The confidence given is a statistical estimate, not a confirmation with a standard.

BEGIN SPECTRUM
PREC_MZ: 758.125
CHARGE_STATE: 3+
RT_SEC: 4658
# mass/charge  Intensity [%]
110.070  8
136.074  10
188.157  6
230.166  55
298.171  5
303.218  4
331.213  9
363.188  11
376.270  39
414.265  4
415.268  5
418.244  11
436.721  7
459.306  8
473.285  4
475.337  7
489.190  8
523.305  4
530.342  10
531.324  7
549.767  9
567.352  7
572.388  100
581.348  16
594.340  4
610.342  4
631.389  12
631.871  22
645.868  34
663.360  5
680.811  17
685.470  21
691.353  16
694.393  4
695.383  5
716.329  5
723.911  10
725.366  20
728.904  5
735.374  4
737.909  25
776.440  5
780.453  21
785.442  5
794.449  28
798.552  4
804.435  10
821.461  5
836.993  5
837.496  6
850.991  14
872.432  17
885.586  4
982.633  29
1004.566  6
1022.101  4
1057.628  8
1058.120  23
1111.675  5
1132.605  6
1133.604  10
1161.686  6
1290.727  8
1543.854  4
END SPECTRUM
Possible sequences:
* [TMT6plex]-TSLC[Carbamidomethyl]LK[TMT6plex]EPSLLPVK[TMT6plex] - 99%
PTMs: a TMT 6/10/11-plex tag on the N-terminus, carbamidomethylation on C4, a TMT 6/10/11-plex tag on K6 and a TMT 6/10/11-plex tag on K14 | Elemental formula: C95[13C]12H185N20[15N]3O27S | Calculated mass: 2271.3845 Da | Share of listed intensity explained: 60% | Organism: Mus musculus | Order taken from the database: none
Labelled peaks:
  376.270 y1
  475.337 y2
  572.388 y3
  685.470 y4
  798.552 y5
  885.586 y6
  982.633 y7
  1111.675 y8
  331.213 b1
  418.244 b2
  531.324 b3
  691.353 b4
  804.435 b5
  1161.686 b6
  581.348 b6²⁺
  1290.727 b7
  645.868 b7²⁺
  694.393 b8²⁺
  737.909 b9²⁺
  794.449 b10²⁺
  850.991 b11²⁺
  728.904 b9-H2O²⁺
  785.442 b10-H2O²⁺
  303.218 a1
  663.360 a4
  776.440 a5
  298.171 PSL internal
  230.166 cleaved tag

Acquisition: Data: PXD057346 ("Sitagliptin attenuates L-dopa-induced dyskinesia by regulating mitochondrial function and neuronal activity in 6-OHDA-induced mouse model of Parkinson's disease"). In terms of species, the sample is from Mus musculus. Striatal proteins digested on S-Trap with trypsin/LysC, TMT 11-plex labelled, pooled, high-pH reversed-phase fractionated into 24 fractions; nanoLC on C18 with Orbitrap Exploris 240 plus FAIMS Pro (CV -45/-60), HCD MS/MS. The sample: run type: fraction series; material: striatum; mixed conditions: vehicle + L-dopa and sitagliptin + L-dopa; fraction: fraction 01. Enzyme used for proteolysis: trypsin. Instrument used: Orbitrap Exploris 240. Fragmentation used: HCD.